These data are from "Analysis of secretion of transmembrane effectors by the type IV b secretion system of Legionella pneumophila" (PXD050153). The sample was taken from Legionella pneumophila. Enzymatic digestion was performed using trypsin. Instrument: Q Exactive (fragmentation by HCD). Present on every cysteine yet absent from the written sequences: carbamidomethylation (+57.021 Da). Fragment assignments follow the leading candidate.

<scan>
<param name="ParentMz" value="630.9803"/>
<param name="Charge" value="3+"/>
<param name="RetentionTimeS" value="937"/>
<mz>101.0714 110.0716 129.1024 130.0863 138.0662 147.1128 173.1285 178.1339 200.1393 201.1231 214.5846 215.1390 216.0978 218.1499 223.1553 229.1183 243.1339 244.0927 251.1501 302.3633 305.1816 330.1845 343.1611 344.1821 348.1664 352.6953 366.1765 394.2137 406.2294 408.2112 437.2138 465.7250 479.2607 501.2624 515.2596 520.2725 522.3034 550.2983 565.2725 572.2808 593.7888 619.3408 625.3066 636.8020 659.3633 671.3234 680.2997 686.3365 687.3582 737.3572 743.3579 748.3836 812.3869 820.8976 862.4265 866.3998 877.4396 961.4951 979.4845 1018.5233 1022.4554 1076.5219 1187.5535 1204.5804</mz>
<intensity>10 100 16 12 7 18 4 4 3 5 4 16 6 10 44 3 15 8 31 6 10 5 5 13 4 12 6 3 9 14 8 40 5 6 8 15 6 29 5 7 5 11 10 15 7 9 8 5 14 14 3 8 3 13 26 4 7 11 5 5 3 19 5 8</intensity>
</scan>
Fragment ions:
| m/z | ion |
|---|---|
| 101.0714 | immonium Q |
| 110.0716 | immonium H |
| 129.1024 | y1-H2O |
| 130.0863 | y1-NH3 |
| 147.1128 | y1 |
| 200.1393 | y2-H2O |
| 201.1231 | y2-NH3 |
| 216.0978 | internal NT |
| 218.1499 | y2 |
| 223.1553 | a2 |
| 229.1183 | internal ID |
| 244.0927 | internal QD |
| 251.1501 | b2 |
| 305.1816 | y3 |
| 343.1611 | internal QDV |
| 344.1821 | b6^2 |
| 348.1664 | b3-H2O |
| 366.1765 | b3 |
| 406.2294 | y4 |
| 408.2112 | b7^2 |
| 437.2138 | internal DLAH |
| 465.7250 | b8^2 |
| 479.2607 | b4 |
| 515.2596 | b9^2 |
| 520.2725 | y5 |
| 522.3034 | a5 |
| 550.2983 | b5 |
| 572.2808 | b10^2 |
| 593.7888 | y11-H2O^2 |
| 619.3408 | y6 |
| 625.3066 | precursor-NH3^3 |
| 636.8020 | b11^2 |
| 659.3633 | a6 |
| 671.3234 | y12^2 |
| 686.3365 | b12^2 |
| 687.3582 | b6 |
| 743.3579 | b13^2 |
| 748.3836 | y7 |
| 812.3869 | y15-NH3^2 |
| 820.8976 | y15^2 |
| 862.4265 | y8 |
| 877.4396 | y16^2 |
| 961.4951 | y9 |
| 1076.5219 | y10 |
| 1187.5535 | y11-NH3 |
| 1204.5804 | y11 |
Ranking:
#1 HIDLAHQDVNEVNTSAK (0.99)
Modified residues: none; Chemical formula: C79H127N25O29; Explained intensity: 83%; Cleavages seen: 16 of 16; Order not fixed by the main ion series: none